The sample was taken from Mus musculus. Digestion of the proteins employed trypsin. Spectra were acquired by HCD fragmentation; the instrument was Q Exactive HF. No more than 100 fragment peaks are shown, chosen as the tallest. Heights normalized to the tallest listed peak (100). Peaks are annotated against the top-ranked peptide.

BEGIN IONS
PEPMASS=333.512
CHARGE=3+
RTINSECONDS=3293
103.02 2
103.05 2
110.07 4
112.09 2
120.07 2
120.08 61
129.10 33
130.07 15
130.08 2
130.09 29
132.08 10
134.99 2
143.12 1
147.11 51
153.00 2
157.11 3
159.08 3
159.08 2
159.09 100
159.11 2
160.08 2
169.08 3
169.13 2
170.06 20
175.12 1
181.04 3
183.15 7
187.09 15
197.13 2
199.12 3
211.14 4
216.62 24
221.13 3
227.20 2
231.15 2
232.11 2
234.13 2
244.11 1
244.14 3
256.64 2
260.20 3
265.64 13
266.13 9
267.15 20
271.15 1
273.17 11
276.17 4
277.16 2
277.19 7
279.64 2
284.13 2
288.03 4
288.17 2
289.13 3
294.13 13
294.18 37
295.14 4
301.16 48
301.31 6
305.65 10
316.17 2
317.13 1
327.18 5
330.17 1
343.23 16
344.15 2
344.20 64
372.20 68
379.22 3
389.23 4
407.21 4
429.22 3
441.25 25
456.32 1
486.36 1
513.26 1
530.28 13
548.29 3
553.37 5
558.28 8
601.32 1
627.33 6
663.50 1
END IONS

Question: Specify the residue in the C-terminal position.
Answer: Lysine, K.

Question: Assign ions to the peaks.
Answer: 147.11 y1, 294.18 y2, 441.25 y3, 221.13 y3^2, 627.33 y4, 244.14 b2, 301.16 b3, 372.20 b4, 558.28 b5, 279.64 b5^2, 129.10 y1-H2O, 130.09 y1-NH3, 276.17 y2-H2O, 277.16 y2-NH3, 305.65 y4-NH3^2, 284.13 b3-NH3, 273.17 a3, 344.20 a4, 530.28 a5, 112.09 imm. R-NH3, 120.08 imm. F, 159.09 imm. W

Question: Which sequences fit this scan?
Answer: RSGAWFFK (confidence 0.99)